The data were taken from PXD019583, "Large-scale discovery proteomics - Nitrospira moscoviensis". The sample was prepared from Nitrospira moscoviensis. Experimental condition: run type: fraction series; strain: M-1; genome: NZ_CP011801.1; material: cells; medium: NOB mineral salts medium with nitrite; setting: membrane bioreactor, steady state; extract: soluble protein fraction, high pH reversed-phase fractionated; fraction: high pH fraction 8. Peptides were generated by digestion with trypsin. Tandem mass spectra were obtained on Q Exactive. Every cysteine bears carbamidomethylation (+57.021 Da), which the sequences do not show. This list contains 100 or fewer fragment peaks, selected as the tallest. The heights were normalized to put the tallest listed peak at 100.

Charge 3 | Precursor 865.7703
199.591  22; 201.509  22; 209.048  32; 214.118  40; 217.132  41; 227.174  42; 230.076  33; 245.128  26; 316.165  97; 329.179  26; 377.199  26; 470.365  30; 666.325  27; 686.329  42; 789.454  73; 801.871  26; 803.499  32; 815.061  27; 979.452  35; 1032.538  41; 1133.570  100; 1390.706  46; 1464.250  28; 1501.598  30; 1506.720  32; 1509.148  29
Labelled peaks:
789.454 y7
1032.538 y9 +QD
1133.570 y10 +T
1390.706 y13 +SAV
316.165 b3 +APF
329.179 internal-TIN
Putative peptide: APFAFTINVEDSAVTQDGKNLTTR
Probability correct: 0.60
Alternative assignments: none